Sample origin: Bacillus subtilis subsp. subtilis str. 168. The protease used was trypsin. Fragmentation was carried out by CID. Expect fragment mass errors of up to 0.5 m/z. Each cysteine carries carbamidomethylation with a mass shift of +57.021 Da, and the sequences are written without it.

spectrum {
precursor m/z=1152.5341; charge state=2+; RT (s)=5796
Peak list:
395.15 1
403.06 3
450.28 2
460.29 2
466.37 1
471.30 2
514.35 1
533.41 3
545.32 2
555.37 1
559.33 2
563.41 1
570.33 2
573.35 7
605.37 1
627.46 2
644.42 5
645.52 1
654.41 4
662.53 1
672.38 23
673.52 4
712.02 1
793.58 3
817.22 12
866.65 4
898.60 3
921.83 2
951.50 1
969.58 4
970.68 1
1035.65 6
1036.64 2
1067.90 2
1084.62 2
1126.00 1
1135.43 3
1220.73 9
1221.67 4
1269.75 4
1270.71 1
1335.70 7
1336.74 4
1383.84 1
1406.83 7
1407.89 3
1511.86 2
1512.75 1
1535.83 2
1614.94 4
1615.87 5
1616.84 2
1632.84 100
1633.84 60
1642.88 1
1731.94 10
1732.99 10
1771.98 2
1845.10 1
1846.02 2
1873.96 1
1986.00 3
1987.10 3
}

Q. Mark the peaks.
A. 533.41 -> y_5, 662.53 -> y_6, 793.58 -> y_7, 1035.65 -> y_9, 1220.73 -> y_11, 1335.70 -> y_12, 1406.83 -> y_13, 1535.83 -> y_14, 1632.84 -> y_15, 817.22 -> y_15++, 1731.94 -> y_16, 866.65 -> y_16++, 460.29 -> b_4, 573.35 -> b_5, 672.38 -> b_6, 898.60 -> b_8, 969.58 -> b_9, 1084.62 -> b_10, 1269.75 -> b_12, 1383.84 -> b_13, 1511.86 -> b_14, 1642.88 -> b_15, 1771.98 -> b_16, 1986.00 -> b_18, 1615.87 -> y_15-NH3, 555.37 -> b_5-H2O, 654.41 -> b_6-H2O, 545.32 -> a_5, 673.52 -> b_6 M+1, 970.68 -> b_9 M+1, 1036.64 -> y_9 M+1, 1221.67 -> y_11 M+1, 1270.71 -> b_12 M+1, 1336.74 -> y_12 M+1, 1407.89 -> y_13 M+1, 1512.75 -> b_14 M+1, 1616.84 -> y_15-NH3 M+1, 1633.84 -> y_15 M+1, 1732.99 -> y_16 M+1, 1987.10 -> b_18 M+1

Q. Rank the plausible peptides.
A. GICEIVPEADGQNQMETLSGR (near certain)